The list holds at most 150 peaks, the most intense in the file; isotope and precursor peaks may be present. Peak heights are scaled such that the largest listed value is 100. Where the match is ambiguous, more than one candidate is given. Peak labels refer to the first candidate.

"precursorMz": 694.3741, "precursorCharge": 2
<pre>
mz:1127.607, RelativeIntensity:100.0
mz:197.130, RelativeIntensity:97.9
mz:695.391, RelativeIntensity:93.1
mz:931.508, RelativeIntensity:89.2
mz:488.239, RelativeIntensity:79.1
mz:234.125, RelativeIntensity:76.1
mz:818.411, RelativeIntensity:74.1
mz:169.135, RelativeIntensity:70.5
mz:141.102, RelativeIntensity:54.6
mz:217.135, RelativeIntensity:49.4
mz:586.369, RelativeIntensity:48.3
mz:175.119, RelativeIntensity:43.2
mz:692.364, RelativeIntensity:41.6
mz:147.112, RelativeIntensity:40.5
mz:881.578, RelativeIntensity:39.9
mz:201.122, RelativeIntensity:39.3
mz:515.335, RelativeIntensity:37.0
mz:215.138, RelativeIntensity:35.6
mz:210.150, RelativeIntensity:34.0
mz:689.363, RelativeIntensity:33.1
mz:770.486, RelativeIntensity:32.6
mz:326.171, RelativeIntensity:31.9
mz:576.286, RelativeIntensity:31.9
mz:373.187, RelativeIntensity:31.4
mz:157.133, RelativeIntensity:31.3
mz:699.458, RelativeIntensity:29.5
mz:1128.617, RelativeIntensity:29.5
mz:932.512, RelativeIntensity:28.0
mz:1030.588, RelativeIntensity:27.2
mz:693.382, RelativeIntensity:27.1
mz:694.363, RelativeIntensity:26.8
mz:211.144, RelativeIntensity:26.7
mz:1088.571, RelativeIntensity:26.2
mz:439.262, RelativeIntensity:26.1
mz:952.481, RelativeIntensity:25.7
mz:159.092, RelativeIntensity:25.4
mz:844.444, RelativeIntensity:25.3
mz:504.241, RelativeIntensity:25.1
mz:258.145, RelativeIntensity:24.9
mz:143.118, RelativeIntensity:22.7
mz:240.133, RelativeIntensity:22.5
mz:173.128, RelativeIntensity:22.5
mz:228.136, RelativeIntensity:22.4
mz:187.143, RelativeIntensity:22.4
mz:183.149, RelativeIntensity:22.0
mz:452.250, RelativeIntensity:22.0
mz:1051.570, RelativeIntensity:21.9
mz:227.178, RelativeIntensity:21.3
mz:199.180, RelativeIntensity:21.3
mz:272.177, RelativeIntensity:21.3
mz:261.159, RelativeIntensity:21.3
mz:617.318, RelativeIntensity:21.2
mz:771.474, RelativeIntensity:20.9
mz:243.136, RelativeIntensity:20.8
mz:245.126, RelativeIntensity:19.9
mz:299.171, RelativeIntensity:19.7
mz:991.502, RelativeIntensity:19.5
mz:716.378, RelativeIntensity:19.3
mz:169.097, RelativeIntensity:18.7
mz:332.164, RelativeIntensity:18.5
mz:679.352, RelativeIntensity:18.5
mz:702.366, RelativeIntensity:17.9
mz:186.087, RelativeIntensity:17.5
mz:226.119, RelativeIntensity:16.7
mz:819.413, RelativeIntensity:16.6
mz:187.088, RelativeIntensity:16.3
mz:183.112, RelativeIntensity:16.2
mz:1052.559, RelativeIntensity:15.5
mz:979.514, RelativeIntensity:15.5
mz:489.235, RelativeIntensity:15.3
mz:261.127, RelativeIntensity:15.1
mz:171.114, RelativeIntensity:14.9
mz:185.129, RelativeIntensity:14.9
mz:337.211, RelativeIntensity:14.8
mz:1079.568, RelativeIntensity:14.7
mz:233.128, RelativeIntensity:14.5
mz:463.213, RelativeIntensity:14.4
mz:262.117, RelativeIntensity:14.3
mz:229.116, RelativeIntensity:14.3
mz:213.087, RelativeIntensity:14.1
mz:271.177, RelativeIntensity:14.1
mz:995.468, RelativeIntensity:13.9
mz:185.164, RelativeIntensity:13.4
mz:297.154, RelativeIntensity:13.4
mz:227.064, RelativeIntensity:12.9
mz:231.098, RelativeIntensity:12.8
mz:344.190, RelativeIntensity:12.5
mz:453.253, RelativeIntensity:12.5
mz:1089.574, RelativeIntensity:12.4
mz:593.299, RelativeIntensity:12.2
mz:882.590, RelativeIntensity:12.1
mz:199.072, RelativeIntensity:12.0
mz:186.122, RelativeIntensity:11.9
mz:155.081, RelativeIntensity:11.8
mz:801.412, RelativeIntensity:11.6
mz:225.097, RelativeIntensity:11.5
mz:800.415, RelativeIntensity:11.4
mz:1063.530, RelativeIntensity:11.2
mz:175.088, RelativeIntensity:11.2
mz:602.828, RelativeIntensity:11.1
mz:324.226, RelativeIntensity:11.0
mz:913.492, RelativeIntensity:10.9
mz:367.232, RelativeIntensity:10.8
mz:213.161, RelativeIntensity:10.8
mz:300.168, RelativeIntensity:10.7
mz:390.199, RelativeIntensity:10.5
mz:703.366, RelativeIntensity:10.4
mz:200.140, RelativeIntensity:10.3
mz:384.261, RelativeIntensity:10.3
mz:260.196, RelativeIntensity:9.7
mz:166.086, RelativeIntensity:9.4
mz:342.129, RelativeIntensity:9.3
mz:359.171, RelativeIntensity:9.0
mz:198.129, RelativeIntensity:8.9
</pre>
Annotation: 147.11 y1 +K; 261.16 y3 +GG; 390.20 y4 +E; 504.24 y5 +N; 617.32 y6 +I; 716.38 y7 +V; 844.44 y8 +Q; 991.50 y9 +F; 1088.57 y10 +P; 300.17 b2 +LW; 1127.61 b9; 186.12 y2-H2O; 272.18 a2; 159.09 W immonium; 1089.57 y10 isotope; 1128.62 b9 isotope
Peptide: LWPFQVINEGGK
Confidence: strong
Mods: none
Calculated monoisotopic mass: 1386.7296 Da
Precursor mass error: +2.9 ppm
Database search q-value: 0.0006
Protein match: Heat shock 70 kDa protein 1-like (HSPA1L, P34931)
Neutral mass: 1386.734 Da

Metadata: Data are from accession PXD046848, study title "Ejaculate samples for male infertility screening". The sample analysed here came from Homo sapiens. The sample: material: spermatozoa; clinical group: healthy normozoospermic fertile. Cleaved with trypsin. Note that the instrument was Q Exactive HF.